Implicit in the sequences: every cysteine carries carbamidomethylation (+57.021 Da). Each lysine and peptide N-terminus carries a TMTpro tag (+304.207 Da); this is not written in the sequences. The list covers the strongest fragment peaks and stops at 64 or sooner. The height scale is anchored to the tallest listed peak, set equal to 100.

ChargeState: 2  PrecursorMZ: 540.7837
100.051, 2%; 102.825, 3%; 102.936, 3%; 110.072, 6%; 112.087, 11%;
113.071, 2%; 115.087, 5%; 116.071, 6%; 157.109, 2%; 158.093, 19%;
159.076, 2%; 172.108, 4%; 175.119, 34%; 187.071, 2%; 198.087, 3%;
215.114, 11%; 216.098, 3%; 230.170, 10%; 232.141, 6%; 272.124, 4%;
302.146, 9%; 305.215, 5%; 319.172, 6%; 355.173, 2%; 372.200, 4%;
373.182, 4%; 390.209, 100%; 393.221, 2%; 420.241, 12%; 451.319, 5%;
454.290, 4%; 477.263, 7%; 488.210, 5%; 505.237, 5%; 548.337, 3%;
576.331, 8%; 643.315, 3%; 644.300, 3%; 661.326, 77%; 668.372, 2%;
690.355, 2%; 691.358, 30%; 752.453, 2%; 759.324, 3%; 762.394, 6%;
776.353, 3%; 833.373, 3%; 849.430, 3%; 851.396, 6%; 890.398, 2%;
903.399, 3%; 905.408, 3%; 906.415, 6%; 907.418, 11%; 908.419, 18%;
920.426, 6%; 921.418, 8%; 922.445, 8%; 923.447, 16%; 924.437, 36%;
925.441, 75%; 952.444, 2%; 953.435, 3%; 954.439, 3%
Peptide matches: {"DGVDASGR": "99%"}
Mods: only the fixed ones; Chemical formula: C37[13C]7H74N12[15N]2O17; Monoisotopic mass: 1079.5532 Da; Explained intensity: 59%; Backbone bonds with an ion: 7 of 7; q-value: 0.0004; Measured neutral mass: 1079.553 Da; Order not shown by the fragments: none
Ions assigned:
m/z 112.087: immonium R-NH3
m/z 157.109: y1-H2O
m/z 158.093: y1-NH3
m/z 159.076: internal AS
m/z 175.119: y1
m/z 187.071: internal DA
m/z 198.087: internal ASG-H2O
m/z 215.114: y2-NH3
m/z 216.098: internal ASG
m/z 232.141: y2
m/z 272.124: internal GVD
m/z 302.146: y3-NH3
m/z 305.215: tag ion
m/z 319.172: y3
m/z 372.200: y4-H2O
m/z 373.182: y4-NH3
m/z 390.209: y4
m/z 420.241: b1
m/z 477.263: b2
m/z 488.210: y5-NH3
m/z 505.237: y5
m/z 548.337: a3
m/z 576.331: b3
m/z 643.315: y7-H2O
m/z 644.300: y7-NH3
m/z 661.326: y7
m/z 691.358: b4
m/z 762.394: b5
m/z 849.430: b6

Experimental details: The material is from Arabidopsis thaliana. Experimental condition: material: seedlings; medium: MS solid medium. Digested with trypsin. Spectra were acquired by HCD fragmentation; the instrument was Q Exactive HF.